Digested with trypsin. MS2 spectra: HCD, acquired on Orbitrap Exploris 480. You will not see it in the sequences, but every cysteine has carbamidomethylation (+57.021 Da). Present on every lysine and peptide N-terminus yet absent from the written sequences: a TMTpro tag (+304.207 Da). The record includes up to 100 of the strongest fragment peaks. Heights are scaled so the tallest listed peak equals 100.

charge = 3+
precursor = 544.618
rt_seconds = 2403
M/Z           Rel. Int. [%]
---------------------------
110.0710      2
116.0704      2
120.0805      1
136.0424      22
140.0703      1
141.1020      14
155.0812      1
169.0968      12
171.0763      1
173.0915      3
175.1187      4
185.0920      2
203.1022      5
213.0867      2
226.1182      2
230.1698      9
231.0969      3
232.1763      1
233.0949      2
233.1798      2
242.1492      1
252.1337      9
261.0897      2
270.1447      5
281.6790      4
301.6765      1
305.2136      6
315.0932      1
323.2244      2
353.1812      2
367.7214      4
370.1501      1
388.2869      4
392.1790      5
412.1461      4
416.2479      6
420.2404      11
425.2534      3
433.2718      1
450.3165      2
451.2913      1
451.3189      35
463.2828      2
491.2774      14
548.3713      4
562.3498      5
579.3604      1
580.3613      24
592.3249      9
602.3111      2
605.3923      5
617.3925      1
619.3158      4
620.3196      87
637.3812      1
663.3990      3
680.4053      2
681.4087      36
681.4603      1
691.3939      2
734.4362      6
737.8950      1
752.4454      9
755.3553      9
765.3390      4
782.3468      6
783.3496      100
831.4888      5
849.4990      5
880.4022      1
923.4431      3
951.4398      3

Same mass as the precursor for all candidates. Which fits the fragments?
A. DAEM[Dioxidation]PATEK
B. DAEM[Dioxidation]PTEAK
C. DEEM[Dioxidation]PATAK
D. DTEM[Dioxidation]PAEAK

The peptide is DAEM[Dioxidation]PATEK (A). b and y ions matched to peaks: 12 for A, 9 for B, 2 for C and 2 for D.

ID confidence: probable, 90%
Fragment assignments: 783.3496 -> b4; 620.3196 -> b3; 681.4087 -> y3; 451.3189 -> y1; 580.3613 -> y2; 491.2774 -> b2; 141.1020 -> PA-CO internal; 169.0968 -> PA internal; 420.2404 -> b1; 755.3553 -> a4; 752.4454 -> y4; 252.1337 -> PAT-H2O internal; 592.3249 -> a3; 305.2136 -> tag ion; 734.4362 -> y4-H2O; 416.2479 -> y5-H2O++; 831.4888 -> y5-H2O; 849.4990 -> y5; 562.3498 -> y2-H2O; 203.1022 -> TE-CO internal; 270.1447 -> PAT internal; 367.7214 -> y4-H2O++; 281.6790 -> y2-H2O++; 765.3390 -> b4-H2O; 951.4398 -> b6; 923.4431 -> a6; 425.2534 -> y5++; 173.0915 -> AT internal; 663.3990 -> y3-H2O; 231.0969 -> TE internal; 602.3111 -> b3-H2O; 261.0897 -> M[Dioxidation]P internal; 463.2828 -> a2; 213.0867 -> TE-H2O internal; 233.0949 -> M[Dioxidation]P-CO internal; 880.4022 -> b5; 155.0812 -> AT-H2O internal